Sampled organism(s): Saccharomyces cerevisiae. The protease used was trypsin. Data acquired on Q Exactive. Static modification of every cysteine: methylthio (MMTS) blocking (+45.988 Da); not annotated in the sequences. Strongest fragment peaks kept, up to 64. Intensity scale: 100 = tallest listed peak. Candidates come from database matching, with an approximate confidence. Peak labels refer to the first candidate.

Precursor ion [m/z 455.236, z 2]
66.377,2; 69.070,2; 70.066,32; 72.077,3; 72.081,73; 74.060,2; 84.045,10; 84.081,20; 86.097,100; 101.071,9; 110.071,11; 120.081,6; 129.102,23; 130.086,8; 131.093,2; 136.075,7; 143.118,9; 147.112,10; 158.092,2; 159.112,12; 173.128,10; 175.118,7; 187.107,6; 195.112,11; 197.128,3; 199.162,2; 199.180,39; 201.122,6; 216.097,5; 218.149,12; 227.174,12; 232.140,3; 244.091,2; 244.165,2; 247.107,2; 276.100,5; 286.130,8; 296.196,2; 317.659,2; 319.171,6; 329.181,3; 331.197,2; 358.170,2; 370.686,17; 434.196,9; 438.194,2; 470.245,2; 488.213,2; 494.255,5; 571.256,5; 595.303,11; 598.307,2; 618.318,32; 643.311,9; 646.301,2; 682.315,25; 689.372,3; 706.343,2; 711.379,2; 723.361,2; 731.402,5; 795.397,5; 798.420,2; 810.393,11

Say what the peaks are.
147.11 y1 +K, 218.15 y2 +A, 494.26 y4 +FE, 595.30 y5 +T, 723.36 y6 +Q, 810.39 y7 +S, 187.11 b2 +VS, 129.10 y1-H2O, 130.09 y1-NH3, 201.12 y2-NH3, 329.18 y3-H2O, 706.34 y6-NH3, 159.11 a2, 72.08 imm(V), 74.06 imm(T), 84.05 imm(E-H2O), 84.08 imm(K-NH3), 101.07 imm(Q), 120.08 imm(F)

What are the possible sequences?
VSQTFEAK (secure, 99%)

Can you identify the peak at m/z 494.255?
The annotation at m/z 494.255 is y4, which stands for the last 4 residues (FEAK), charge 1+.